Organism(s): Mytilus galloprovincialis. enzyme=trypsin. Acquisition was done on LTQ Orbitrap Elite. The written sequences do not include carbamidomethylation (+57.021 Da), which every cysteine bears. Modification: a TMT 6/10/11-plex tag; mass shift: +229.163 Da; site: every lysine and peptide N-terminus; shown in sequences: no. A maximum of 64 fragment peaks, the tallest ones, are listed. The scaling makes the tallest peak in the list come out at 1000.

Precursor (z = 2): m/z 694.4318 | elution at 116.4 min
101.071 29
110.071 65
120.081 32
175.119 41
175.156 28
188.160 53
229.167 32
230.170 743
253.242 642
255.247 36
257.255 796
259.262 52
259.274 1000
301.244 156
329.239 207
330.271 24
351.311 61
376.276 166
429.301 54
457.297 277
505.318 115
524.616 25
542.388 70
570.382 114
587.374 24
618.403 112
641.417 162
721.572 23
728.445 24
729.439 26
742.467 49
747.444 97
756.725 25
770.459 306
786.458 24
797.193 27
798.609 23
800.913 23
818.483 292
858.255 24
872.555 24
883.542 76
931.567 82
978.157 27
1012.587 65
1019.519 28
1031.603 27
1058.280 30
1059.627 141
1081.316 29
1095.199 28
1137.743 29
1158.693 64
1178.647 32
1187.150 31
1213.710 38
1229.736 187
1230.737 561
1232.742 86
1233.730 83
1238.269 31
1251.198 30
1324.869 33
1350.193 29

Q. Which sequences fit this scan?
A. VQIAEIEK
Confidence in the match: 99%

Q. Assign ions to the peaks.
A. intact tag at 230.170; b5 at 770.459; y5 at 818.483; b2 at 457.297; b1 at 329.239; y1 at 376.276; b4 at 641.417; a1 at 301.244; y7 at 1059.627; y2 at 505.318; b3 at 570.382; y3 at 618.403; y4 at 747.444; y6 at 931.567; b6 at 883.542; a3 at 542.388; b7 at 1012.587; a2 at 429.301; a5 at 742.467; Q immonium at 101.071; y4-H2O at 729.439

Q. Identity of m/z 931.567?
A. The ion y6 gives the peak at m/z 931.567; it corresponds to the last 6 residues (IAEIEK), charge 1+.